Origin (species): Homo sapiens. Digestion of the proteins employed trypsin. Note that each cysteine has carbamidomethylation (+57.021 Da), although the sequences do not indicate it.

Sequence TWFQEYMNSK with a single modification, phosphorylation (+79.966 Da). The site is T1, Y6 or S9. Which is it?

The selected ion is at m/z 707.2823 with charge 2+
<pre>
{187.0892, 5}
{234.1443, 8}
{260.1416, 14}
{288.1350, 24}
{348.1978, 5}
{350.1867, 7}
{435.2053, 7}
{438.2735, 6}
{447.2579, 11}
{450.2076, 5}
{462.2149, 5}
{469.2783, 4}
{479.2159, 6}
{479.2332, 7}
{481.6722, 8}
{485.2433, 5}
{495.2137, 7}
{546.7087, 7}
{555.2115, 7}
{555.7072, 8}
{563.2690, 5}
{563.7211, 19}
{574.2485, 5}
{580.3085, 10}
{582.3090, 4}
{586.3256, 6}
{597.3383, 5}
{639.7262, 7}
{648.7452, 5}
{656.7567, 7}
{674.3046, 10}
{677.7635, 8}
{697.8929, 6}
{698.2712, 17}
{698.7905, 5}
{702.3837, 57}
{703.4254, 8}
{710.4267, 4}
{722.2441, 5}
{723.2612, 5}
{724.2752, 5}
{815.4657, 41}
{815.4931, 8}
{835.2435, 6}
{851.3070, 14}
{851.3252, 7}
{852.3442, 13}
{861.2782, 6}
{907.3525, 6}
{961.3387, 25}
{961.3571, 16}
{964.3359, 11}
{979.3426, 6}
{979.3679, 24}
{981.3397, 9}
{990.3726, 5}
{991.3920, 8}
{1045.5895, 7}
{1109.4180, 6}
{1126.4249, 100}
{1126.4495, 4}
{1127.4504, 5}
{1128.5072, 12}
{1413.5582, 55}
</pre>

The peptide is TWFQEY(+79.97)MNSK; the site is Y6. y2 at 234.1443 and y4 at 479.2332 can be matched with the modification on Y6, but not with it on S9. Modification at Y6 explains b2 at 288.1350, y7 at 979.3679 and y8 at 1126.4249; modification at T1 does not.

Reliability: high
Matched peaks: 234.14 (y2), 260.14 (a2), 288.14 (b2), 435.21 (b3), 462.21 (internal-WFQ), 479.23 (y4), 481.67 (y7-NH3++), 555.21 (y8-NH3++), 563.27 (b4), 563.72 (y8++), 656.76 (y9++), 674.30 (b5-H2O), 698.27 (parent-H2O++), 722.24 (y5), 851.31 (y6), 961.36 (y7-H2O), 979.37 (y7), 1109.42 (y8-NH3), 1126.42 (y8), 1413.56 (parent)
Apparently also in the isolation window: GALQNIIPASTGAAK, 2+, precursor 706.40. Ions: 447.26 (y5), 597.34 (b6), 702.38 (y8), 710.43 (b7), 815.47 (y9)